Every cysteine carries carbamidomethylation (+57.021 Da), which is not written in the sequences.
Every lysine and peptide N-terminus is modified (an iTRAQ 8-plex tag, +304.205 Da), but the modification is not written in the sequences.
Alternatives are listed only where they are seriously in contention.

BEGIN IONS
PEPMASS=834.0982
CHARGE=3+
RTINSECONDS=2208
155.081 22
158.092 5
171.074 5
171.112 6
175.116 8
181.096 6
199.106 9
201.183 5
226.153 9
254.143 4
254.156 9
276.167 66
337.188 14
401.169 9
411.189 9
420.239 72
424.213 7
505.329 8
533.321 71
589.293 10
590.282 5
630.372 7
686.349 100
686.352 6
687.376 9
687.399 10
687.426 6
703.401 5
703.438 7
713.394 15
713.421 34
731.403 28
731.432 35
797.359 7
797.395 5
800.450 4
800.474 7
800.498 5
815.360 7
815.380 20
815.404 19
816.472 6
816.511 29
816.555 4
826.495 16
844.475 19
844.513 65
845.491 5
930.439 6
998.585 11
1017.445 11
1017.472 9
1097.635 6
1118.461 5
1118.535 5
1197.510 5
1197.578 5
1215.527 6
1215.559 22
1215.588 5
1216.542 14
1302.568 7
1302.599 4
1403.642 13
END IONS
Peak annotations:
155.081	internal-PG
158.092	y1-NH3+
171.112	internal-PT-CO
175.116	y1+
181.096	internal-PT-H2O
199.106	internal-PT
276.167	y2+
401.169	internal-PTSD
411.189	internal-PPTD
420.239	b1+
505.329	a2+
533.321	b2+
589.293	y5+
630.372	b3+
686.349	y6+
713.421	b4-H2O+
731.432	b4+
797.395	y7-H2O+
815.380	y7+
816.511	a5+
826.495	b5-H2O+
844.513	b5+
998.585	b7+
1017.445	y9+
1097.635	b8+
1215.559	y11+
1302.568	y12+
1403.642	y13+
Sequences that fit:
#1 DLPTIPGVTSPTSDEPPTDTR: 99%
Molecular formula: C100[13C]7H174N27[15N]O40; Calculated monoisotopic mass: 2499.2647 Da; Mass error: +3.2 ppm; Share of listed intensity explained: 70%; Backbone bonds with an ion: 15 of 20; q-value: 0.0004; Source protein: Eukaryotic translation initiation factor 4E binding protein 1 (EIF4EBP1, A0ABI7YG96); Taxon: Felis catus

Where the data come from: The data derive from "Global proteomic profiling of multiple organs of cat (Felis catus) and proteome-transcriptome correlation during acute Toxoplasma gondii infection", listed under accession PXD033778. The origin of the sample is Felis catus. Conditions of this sample: time: 7 days post-infection. The peptides come from proteins digested with trypsin. Run on TripleTOF 5600.